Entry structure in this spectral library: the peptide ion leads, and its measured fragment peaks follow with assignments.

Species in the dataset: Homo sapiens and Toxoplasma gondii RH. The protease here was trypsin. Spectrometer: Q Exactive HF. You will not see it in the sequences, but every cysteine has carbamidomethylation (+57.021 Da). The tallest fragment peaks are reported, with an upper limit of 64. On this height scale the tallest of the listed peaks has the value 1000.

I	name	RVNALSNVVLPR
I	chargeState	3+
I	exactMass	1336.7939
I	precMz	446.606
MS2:
110.072[71];120.081[198];129.103[89];136.076[251];175.119[203] [y1]
185.165[63];201.124[131];255.146[98] [y2-NH3];260.198[61];272.173[121] [y2]
288.203[93];360.030[59];366.179[67];370.221[87] [b3];385.257[278] [y3]
401.217[167];413.263[195] [a4];418.193[228];435.273[124];441.260[500] [b4]
448.231[154];458.271[119];466.240[56];473.264[178];481.203[121]
484.326[792] [y4];496.264[224];498.217[57];506.307[107];514.265[91]
526.352[104] [a5];532.251[106];554.343[312] [b5];556.304[81];569.256[114]
575.170[213];579.324[64];605.374[53];611.290[308];613.377[59] [a6]
623.363[243] [b6-H2O];631.271[74];636.293[68];641.374[200] [b6];654.303[254]
663.372[96];666.335[103];668.318[278];672.377[103];684.378[222]
689.267[119];698.321[271];724.376[323];727.428[271] [a7];738.396[135] [b7-NH3]
744.365[202];755.419[1000] [b7];763.397[265];767.437[197] [y7-NH3];781.400[174]
783.448[270];826.491[198];835.388[315];837.466[244] [b8-NH3]
$$$$
Probability correct: 99%

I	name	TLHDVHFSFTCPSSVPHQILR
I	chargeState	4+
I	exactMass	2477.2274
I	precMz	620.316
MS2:
120.081[45] [immonium F];175.120[28] [y1];187.145[50] [a2];233.166[27];254.130[47]
294.182[25];326.171[39];333.707[42] [y5^2];338.184[27];352.173[35] [b6^2]
362.165[28];382.233[73] [y6^2];409.210[34];460.222[44] [b8-H2O^2];467.222[27] [b4]
473.238[24];477.218[36];489.223[44] [int. HDVH];529.348[101] [y4];546.306[26]
567.323[82] [y10^2];584.285[52] [b10-H2O^2];593.292[49] [b10^2];596.286[31];604.300[31]
632.266[29];636.302[38];638.336[33] [y11-H2O^2];645.327[103];666.406[105] [y5]
671.421[61];673.313[37] [b11^2];680.852[135];695.345[62];703.357[95] [b6]
722.372[42];731.377[294];742.459[149];746.423[54] [y6-NH3];763.455[1000] [y6]
769.905[47];780.907[82];801.911[82];829.442[28];831.453[57]
850.417[72] [b7];855.531[146];862.524[28] [y7];870.400[29];877.484[66]
885.508[65];931.515[86];937.454[36] [b8];944.536[39];949.557[102] [y8]
953.444[42];964.534[37];993.434[48];1013.570[134];1036.588[156] [y9]
1059.555[81];1072.437[81];1131.483[85];1133.642[520] [y10]
$$$$
Probability correct: 99%

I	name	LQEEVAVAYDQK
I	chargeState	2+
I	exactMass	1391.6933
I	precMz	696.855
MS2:
129.103[267] [y1-H2O];136.076[84] [immonium Y];147.113[57] [y1];175.120[96];201.124[60]
225.123[43] [b2-NH3];229.118[49];242.151[115] [b2];256.165[59];258.146[93] [y2-NH3]
261.156[57];275.172[69] [y2];282.182[71];292.166[118];343.162[70]
348.189[162];371.194[63] [b3];385.209[42];391.240[107];392.182[69]
398.207[51];431.237[60];447.250[51];454.199[71];476.248[61]
498.269[138];510.246[44];526.304[66];528.262[76];544.311[975]
548.274[80];553.264[242] [y4];555.267[54];567.284[58] [y10-H2O^2];592.276[176]
599.311[64] [b5];610.326[76];614.310[145];619.308[90];624.301[412] [y5]
652.299[92];677.398[117];679.325[86];686.845[179];689.343[146]
707.385[417];723.368[291] [y6];759.407[168];762.373[165];777.354[109]
794.407[455] [y7];806.374[381];846.444[335];853.432[143];870.431[353]
893.478[272] [y8];907.429[157];919.453[327];951.404[313];982.469[245]
999.476[757];1009.507[190];1098.551[1000];1151.555[458] [y10]
$$$$
Probability correct: 99%

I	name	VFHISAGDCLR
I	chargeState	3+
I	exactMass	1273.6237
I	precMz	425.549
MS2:
110.072[55] [immonium H];120.081[213] [immonium F];129.103[26];136.076[33];147.113[39]
175.119[115] [y1];176.107[42];201.124[27] [int. IS];219.150[41] [a2];221.129[34]
223.156[40] [int. HI-CO];231.113[37];233.165[43];249.160[66];251.150[53] [int. HI]
257.140[46] [int. FH-CO];268.108[72];271.177[26] [y2-NH3];285.135[302] [int. FH];288.203[95] [y2]
302.160[27];330.168[78];333.086[27] [int. GDC];338.183[25] [int. HIS];347.171[34]
360.159[62];366.187[48] [b3-H2O];377.221[53];384.204[344] [b3];398.218[123] [int. FHI]
410.218[42];431.207[60] [y3-NH3];448.234[656] [y3];461.206[60];467.239[86]
485.249[64] [int. FHIS];490.305[81];497.286[46] [b4];514.747[35] [y9^2];532.277[25]
535.249[27];538.275[39];542.262[26];546.239[54] [y4-NH3];554.322[27]
563.260[274] [y4];566.308[124] [b5-H2O];572.379[79];584.317[77] [b5];588.333[111]
602.339[142];605.335[221];613.306[29];620.283[851] [y5];633.355[40]
639.199[43];678.391[43];691.318[293] [y6];701.400[93];706.381[371]
760.341[205] [y7-H2O];778.353[962] [y7];873.423[171] [y8-H2O];891.440[1000] [y8]
$$$$
Probability correct: 99%

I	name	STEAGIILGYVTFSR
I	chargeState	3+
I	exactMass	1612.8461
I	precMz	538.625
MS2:
110.072[43];112.088[11] [immonium R-NH3];116.071[12];120.081[90] [immonium F];129.102[51]
136.076[108] [immonium Y];143.118[24];147.114[38];152.085[12];157.132[15]
159.092[39];161.092[13] [a2];169.134[25];173.128[18] [int. VT-CO];174.886[14]
175.120[96] [y1];178.134[15];183.149[25];184.074[44];197.130[39]
199.182[35] [int. II-CO];200.051[15];201.124[36] [int. VT];207.447[17];215.142[25]
227.175[21] [int. II];233.165[42];242.148[29];245.127[58] [y2-NH3];249.161[38]
272.750[25];282.184[29];284.198[32] [int. GII];299.062[50];305.855[31]
310.181[39];312.157[73];353.186[51];392.192[45] [y3-NH3];409.220[68] [y3]
416.053[53];426.197[62];441.206[66];446.191[98] [b5];449.114[83]
476.153[71];510.268[633] [y4];520.273[92];520.917[157];523.260[116]
609.339[527] [y5];772.401[263] [y6];829.422[1000] [y7];942.511[335] [y8]
$$$$
Probability correct: 99%